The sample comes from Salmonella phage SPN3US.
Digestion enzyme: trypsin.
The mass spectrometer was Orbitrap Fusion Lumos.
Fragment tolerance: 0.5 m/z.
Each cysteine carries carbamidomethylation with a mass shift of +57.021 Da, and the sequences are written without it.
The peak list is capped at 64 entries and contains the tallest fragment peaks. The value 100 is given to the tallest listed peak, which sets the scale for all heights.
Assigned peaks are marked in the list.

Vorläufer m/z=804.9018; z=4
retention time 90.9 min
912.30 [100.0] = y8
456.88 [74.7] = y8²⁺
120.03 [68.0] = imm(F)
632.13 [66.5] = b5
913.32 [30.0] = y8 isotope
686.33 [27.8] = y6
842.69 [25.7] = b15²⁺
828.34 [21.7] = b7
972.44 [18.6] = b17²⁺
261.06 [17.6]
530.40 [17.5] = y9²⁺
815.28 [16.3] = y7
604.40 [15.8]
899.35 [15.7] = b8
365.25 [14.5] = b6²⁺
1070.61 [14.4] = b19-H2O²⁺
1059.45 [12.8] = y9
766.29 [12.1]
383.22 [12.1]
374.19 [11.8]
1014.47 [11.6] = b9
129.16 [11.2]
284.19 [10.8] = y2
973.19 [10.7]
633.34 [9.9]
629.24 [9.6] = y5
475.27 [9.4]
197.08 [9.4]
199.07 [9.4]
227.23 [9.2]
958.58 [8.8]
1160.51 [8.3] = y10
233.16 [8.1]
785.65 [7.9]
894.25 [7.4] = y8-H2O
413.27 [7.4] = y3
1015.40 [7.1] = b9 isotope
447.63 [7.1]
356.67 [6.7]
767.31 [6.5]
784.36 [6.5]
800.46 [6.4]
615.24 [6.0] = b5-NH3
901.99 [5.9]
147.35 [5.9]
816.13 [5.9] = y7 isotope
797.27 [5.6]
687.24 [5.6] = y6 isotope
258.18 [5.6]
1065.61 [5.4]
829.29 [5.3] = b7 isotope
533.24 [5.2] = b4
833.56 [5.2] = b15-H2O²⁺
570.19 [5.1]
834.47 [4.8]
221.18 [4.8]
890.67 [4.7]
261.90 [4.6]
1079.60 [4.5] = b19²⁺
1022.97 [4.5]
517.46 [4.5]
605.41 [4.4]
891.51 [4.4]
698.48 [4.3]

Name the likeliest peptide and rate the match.
- DRFNVPVADADLEKLPYITFPEGSEEHK (99%)

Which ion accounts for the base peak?
m/z 912.30, ion y8, the last 8 residues (PEGSEEHK), charge 1+.

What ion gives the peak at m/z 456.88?
m/z 456.88 is labelled y8²⁺, which refers to the last 8 residues (PEGSEEHK), charge 2+.

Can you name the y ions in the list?
y2, y3, y5, y6, y7, y8, y9 and y10.

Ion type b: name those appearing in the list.
b4, b5, b6, b7, b8, b9, b15, b17 and b19.